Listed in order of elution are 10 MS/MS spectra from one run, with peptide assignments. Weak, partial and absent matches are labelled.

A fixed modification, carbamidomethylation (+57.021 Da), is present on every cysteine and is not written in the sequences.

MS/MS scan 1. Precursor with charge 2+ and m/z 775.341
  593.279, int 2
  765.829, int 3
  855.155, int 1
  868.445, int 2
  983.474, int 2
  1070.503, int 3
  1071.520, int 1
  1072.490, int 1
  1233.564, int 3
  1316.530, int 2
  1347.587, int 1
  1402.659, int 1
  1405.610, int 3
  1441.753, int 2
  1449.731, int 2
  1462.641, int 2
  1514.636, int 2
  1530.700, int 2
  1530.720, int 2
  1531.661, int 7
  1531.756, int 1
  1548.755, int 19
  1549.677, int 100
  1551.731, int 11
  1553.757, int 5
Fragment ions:
| m/z | ion |
|---|---|
| 593.279 | y5 |
| 868.445 | y7 +FK |
| 983.474 | y8 +D |
| 1070.503 | y9 +S |
| 1233.564 | y10 +Y |
| 1405.610 | y12 +GD |
| 1462.641 | y13 +G |
| 1316.530 | b12 |
| 1549.677 | prec |
Assignment: SGGDYSDFKTEESK, 90%
Intensity explained: 66%; Bond coverage: 8 of 13; Residues whose order the peaks leave open: G3-D4, F8-K9, T10-E12, S13-K14

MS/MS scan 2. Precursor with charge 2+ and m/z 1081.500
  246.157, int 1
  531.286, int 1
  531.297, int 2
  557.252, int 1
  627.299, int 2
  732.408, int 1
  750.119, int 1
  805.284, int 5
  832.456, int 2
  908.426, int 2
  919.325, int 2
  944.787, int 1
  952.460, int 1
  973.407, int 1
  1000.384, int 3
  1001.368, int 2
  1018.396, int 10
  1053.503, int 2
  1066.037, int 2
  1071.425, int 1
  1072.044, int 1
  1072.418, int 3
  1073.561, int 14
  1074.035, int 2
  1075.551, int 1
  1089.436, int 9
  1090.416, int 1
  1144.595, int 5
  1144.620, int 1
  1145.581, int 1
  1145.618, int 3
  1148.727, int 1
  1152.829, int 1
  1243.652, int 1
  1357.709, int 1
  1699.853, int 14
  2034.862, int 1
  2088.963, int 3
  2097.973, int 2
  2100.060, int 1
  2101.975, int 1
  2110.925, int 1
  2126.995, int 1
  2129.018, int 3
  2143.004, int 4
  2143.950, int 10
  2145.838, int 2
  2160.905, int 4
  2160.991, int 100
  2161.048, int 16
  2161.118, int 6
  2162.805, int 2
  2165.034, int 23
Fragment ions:
| m/z | ion |
|---|---|
| 246.157 | y2 +AR |
| 531.286 | y5 +GVE |
| 832.456 | y8 +TSL |
| 1073.561 | y11 +PGS |
| 1144.595 | y12 +A |
| 1243.652 | y13 +V |
| 1357.709 | y14 +N |
| 1699.853 | y17 +PNM |
| 805.284 | b7 |
| 919.325 | b8 +N |
| 1018.396 | b9 +V |
| 1089.436 | b10 +A |
| 1000.384 | b9-H2O |
| 1001.368 | b9-NH3 |
| 1071.425 | b10-H2O |
| 1072.418 | b10-NH3 |
Assignment: EMSDPNMNVAPGSTSLGVEAR, 90%
Intensity explained: 26%; Bond coverage: 8 of 20; Residues whose order the peaks leave open: E1-D4, P5-M7, P11-S13, T14-L16, G17-E19, A20-R21

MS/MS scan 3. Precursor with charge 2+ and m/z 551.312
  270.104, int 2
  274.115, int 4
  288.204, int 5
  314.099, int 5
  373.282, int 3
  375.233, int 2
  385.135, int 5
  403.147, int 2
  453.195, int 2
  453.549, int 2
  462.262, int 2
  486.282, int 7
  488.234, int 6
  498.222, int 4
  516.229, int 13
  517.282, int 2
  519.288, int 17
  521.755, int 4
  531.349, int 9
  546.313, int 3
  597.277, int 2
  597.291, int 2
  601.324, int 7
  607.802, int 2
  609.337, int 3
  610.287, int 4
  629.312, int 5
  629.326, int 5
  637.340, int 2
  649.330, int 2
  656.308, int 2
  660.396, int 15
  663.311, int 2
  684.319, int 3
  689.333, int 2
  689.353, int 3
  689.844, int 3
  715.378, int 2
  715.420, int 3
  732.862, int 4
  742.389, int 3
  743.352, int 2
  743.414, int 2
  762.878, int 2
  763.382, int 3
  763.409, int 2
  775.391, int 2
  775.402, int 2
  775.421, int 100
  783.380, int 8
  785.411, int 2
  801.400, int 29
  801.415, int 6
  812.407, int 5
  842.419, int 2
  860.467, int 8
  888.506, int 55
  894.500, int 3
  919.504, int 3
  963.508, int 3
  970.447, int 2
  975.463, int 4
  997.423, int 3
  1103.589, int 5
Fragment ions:
| m/z | ion |
|---|---|
| 373.282 | y3 +LIK |
| 531.349 | y5 +SA |
| 660.396 | y6 +E |
| 775.421 | y7 +D |
| 888.506 | y8 +I |
| 842.419 | b9 |
| 403.147 | int. DESA |
Assignment: GGVIDESALIK, 99%
Intensity explained: 43%; Bond coverage: 6 of 10; Residues whose order the peaks leave open: G1-V3, S7-A8, I10-K11

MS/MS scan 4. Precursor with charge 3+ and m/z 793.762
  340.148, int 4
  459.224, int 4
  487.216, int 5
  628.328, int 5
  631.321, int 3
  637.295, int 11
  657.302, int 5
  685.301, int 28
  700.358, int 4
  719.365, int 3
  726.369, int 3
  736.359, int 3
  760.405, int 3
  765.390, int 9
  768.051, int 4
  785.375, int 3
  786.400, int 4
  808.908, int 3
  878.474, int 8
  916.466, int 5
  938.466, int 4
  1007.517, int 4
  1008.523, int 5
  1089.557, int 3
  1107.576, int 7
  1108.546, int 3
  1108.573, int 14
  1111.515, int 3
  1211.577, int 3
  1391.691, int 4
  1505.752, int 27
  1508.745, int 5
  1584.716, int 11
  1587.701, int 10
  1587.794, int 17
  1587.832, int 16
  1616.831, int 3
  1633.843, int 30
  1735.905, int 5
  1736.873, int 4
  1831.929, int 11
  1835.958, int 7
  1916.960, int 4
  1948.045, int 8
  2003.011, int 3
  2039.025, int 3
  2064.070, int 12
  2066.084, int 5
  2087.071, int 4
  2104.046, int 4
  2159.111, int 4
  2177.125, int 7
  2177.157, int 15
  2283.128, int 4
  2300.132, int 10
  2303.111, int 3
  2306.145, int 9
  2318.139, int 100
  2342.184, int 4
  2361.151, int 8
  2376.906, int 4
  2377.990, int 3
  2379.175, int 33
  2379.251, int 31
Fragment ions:
| m/z | ion |
|---|---|
| 938.466 | y8 |
| 1835.958 | y16 |
| 2064.070 | y18 +DL |
| 2177.157 | y19 +I |
| 2379.251 | prec |
Assignment: TTIDLVNVKDDKVAVTM[+15.9949]EFPK, 90%
Intensity explained: 12%; Bond coverage: 4 of 20; Residues whose order the peaks leave open: D4-L5, V6-V13, A14-K21

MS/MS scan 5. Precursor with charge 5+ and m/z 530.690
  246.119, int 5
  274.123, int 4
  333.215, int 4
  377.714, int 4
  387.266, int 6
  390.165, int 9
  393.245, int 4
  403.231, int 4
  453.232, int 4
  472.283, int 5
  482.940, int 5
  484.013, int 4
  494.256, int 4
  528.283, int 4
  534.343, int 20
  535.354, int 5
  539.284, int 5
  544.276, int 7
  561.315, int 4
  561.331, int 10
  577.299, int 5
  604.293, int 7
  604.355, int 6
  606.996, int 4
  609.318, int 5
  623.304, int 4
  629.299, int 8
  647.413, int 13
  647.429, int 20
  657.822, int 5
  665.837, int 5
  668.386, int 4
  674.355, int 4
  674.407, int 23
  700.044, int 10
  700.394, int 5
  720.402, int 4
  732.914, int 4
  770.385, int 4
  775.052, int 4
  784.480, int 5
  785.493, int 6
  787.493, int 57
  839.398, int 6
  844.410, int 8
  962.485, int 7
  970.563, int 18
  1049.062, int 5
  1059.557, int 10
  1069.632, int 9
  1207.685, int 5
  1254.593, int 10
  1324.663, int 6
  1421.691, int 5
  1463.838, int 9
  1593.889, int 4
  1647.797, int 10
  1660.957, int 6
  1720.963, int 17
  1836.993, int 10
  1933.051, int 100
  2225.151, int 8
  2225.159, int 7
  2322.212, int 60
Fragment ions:
| m/z | ion |
|---|---|
| 387.266 | y3 +VIR |
| 534.343 | y4 +F |
| 647.429 | y5 +L |
| 784.480 | y6 +H |
| 970.563 | y7 +W |
| 1069.632 | y8 +V |
| 1463.838 | y11 +KEH |
| 1720.963 | y13 +KE |
| 1933.051 | y15 +PD |
| 2225.151 | y17 +EY |
| 2322.212 | y18 +P |
| 390.165 | int. PEY |
Assignment: ITLPEYPDKEKEHVWHLFVIR, 99%
Intensity explained: 43%; Bond coverage: 11 of 20; Residues whose order the peaks leave open: I1-L3, E5-Y6, P7-D8, K9-E10, K11-H13, V19-R21

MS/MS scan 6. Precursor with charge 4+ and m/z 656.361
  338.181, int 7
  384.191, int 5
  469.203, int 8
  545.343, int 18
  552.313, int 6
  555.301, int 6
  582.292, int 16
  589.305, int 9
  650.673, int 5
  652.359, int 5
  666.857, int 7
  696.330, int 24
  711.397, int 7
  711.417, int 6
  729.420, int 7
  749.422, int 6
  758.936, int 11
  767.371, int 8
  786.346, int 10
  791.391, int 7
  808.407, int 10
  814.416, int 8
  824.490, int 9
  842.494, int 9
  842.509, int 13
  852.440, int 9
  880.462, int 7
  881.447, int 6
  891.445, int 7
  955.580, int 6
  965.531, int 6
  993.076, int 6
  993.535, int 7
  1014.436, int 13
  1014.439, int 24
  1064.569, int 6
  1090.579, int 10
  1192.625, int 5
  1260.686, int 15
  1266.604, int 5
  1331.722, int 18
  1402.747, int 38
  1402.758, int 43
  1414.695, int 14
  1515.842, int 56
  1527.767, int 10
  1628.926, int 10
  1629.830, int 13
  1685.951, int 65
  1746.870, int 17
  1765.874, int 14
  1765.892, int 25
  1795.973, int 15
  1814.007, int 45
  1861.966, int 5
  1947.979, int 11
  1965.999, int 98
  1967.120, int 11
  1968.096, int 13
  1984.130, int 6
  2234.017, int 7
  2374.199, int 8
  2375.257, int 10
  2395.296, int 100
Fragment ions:
| m/z | ion |
|---|---|
| 891.445 | y8 |
| 1090.579 | y10 +AK |
| 1260.686 | y12 +GL |
| 1331.722 | y13 +A |
| 1402.758 | y14 +A |
| 1515.842 | y15 +I |
| 1628.926 | y16 +L |
| 1685.951 | y17 +G |
| 1814.007 | y18 +Q |
| 1984.130 | y20 +GL |
| 2395.296 | y24 |
| 696.330 | b7 |
| 749.422 | y15-H2O^2 |
| 1402.747 | b15-NH3 |
| 469.203 | int. PADQG |
| 582.292 | int. PADQGL |
Assignment: VQPADQGLQGLIAAGLAKTEADEAKK, 90%
Intensity explained: 46%; Bond coverage: 12 of 25; Residues whose order the peaks leave open: V1-Q2, P3-Q6, G15-L16, A17-K18, T19-K26
Likely co-fragmented peptide: KATIDLSIIPMTCGSSFK/3 at m/z 657.01, with b7 729.420, y7 786.346, b9 955.580, y9 1014.439

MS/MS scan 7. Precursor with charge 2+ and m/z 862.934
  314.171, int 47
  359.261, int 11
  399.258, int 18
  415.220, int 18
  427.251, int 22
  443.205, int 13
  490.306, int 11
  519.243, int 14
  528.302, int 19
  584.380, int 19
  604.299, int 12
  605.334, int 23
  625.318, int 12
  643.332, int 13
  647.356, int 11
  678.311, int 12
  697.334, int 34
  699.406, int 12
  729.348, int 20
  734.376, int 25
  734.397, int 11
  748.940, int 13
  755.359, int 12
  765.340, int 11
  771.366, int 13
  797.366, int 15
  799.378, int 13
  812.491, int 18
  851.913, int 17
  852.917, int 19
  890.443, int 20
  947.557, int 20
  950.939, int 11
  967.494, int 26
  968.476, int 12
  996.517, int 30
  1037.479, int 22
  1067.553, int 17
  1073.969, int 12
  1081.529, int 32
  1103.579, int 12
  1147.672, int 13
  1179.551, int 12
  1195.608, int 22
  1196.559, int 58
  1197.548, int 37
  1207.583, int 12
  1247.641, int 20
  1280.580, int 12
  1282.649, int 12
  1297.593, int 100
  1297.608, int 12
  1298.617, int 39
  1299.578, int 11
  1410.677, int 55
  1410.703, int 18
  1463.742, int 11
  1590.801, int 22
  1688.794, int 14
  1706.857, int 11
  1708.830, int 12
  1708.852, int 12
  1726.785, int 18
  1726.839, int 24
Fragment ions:
| m/z | ion |
|---|---|
| 697.334 | y5 |
| 996.517 | y8 +SLV |
| 1067.553 | y9 +A |
| 1195.608 | y10 +Q |
| 1282.649 | y11 +S |
| 443.205 | b4 |
| 729.348 | b7 +SQA |
| 415.220 | a4 |
Assignment: VDDLSQASLVYLMDR, 90%
Intensity explained: 13%; Bond coverage: 5 of 14; Residues whose order the peaks leave open: V1-L4, S8-V10, Y11-R15
Likely co-fragmented peptide: ALEITDNSFQDMVLK/2 at m/z 862.43, with b3 314.171, b4 427.251, y4 490.306, b5 528.302, y5 605.334, b6 643.332, y8 967.494, y9 1081.529, y10 1196.559, y11 1297.608

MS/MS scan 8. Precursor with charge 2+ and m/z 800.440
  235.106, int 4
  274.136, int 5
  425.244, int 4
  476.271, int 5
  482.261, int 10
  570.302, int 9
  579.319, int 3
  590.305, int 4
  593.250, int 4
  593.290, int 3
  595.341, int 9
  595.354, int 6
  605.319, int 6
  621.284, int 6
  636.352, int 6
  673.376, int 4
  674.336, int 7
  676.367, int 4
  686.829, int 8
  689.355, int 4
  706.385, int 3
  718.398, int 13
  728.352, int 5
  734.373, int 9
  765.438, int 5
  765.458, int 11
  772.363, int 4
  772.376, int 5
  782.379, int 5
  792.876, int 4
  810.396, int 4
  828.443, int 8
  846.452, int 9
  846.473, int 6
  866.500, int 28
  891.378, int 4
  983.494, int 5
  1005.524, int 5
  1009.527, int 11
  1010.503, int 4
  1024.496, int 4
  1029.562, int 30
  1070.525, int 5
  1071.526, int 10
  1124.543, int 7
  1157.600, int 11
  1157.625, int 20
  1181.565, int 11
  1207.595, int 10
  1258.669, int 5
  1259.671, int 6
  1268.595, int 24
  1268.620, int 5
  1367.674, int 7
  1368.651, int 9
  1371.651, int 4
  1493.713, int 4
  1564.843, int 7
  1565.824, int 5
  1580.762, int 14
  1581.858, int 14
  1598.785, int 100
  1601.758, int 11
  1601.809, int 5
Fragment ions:
| m/z | ion |
|---|---|
| 482.261 | y4 |
| 595.341 | y5 +I |
| 765.458 | y7 +GI |
| 866.500 | y8 +T |
| 1029.562 | y9 +Y |
| 1157.625 | y10 +Q |
| 579.319 | y10^2 |
| 1258.669 | y11 +T |
| 734.373 | b6 |
| 1005.524 | b9 +TGI |
| 425.244 | b4-H2O |
| 1259.671 | y11 isotope |
Assignment: IDLTQYTGIIFTSK, 99%
Intensity explained: 24%; Bond coverage: 7 of 13; Residues whose order the peaks leave open: I1-L3, G8-I9, F11-K14

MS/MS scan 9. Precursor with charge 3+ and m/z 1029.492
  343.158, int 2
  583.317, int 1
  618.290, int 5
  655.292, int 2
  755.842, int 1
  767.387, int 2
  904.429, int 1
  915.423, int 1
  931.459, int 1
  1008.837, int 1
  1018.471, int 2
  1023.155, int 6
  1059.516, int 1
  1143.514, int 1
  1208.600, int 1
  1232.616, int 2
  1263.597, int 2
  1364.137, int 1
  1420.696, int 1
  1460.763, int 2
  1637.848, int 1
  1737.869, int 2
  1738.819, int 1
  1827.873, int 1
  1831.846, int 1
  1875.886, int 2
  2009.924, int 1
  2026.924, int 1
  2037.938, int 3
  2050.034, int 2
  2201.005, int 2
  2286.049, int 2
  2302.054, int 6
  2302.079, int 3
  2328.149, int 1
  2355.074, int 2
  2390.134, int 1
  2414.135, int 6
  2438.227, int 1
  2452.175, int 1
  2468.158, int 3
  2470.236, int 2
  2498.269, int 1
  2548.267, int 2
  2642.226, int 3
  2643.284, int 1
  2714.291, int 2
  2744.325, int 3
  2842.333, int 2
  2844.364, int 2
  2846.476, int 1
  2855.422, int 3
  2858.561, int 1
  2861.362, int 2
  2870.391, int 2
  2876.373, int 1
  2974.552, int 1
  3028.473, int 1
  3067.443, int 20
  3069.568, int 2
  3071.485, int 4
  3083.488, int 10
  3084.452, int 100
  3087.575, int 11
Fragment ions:
| m/z | ion |
|---|---|
| 618.290 | y5 |
| 931.459 | y8 +EAL |
| 1059.516 | y9 +Q |
| 2037.938 | y17 |
| 2201.005 | y18 +Y |
| 2302.054 | y19 +T |
| 2643.284 | y22 +DLL |
| 2744.325 | y23 +T |
| 343.158 | b3 +QDV |
| 1364.137 | y23-NH3^2 |
| 655.292 | b6-NH3 |
| 767.387 | b7-H2O |
| 2009.924 | b17-H2O |
| 2452.175 | b21-NH3 |
Assignment: QDVTDLLTYYHPDYFGVQEALPDQMK, 90%
Intensity explained: 13%; Bond coverage: 8 of 25; Residues whose order the peaks leave open: Q1-V3, D5-L7, Y10-V17, E19-L21, P22-K26

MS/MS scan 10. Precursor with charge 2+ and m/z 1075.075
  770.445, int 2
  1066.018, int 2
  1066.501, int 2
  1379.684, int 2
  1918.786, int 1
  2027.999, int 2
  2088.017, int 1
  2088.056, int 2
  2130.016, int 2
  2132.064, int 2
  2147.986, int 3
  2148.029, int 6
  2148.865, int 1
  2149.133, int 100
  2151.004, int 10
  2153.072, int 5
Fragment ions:
| m/z | ion |
|---|---|
| 1379.684 | y11 |
| 770.445 | b7 |
| 2149.133 | prec |
Assignment: KATLQDLPQLAELFDQYR, 60%

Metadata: The biological material was derived from Chryseobacterium nematophagum. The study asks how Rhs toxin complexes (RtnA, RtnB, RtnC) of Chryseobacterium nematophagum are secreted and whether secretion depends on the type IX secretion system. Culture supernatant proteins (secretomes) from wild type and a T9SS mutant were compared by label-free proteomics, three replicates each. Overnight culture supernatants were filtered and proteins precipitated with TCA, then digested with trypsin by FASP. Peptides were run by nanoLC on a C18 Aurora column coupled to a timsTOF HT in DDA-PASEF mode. The sample: material: culture supernatant (secreted proteins); time: overnight culture; extract: TCA precipitation. Proteins were subjected to digestion with trypsin. The mass spectrometer used for acquisition was timsTOF HT.